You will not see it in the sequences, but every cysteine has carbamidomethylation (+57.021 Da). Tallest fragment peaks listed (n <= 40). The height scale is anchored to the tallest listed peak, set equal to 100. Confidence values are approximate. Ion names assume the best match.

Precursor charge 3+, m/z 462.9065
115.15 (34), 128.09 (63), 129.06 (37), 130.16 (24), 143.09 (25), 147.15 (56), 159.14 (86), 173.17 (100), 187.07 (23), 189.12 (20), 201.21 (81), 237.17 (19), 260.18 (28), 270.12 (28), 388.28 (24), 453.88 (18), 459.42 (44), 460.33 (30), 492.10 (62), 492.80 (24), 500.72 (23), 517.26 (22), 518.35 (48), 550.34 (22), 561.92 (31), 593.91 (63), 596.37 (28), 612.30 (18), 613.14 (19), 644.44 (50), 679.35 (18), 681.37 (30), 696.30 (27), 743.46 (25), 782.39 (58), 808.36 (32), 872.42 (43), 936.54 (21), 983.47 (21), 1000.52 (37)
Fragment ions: a2 = 173.17; b2 = 201.21; y10^2 = 593.91; y1 = 147.15; y11^2 or b6 = 644.44; y4 = 459.42; y7 = 872.42; y8 = 1000.52; y2 = 260.18; b3-18 = 270.12; y5 = 596.37; y6 = 743.46; y3 = 388.28; y8^2 or b9^2 = 500.72; y9^2 = 550.34; y8-17 = 983.47
Ranking: {"VTSVQEM(ox)HAQIK": "high"}
Molecular formula: C58H99N17O20S | Monoisotopic mass: 1385.6973 Da | Precursor mass error: +0.3 ppm | Intensity explained: 46% | Bonds covered: 10 of 11 | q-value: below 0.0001 | Measured neutral mass: 1385.698 Da | Order not fixed by the main ion series: V1-T2

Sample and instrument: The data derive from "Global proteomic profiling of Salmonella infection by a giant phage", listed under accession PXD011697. The analysed material came from Salmonella phage SPN3US. Digestion enzyme: trypsin. Run on Orbitrap Fusion Lumos. MS2 resolution: low (0.5 m/z tolerance).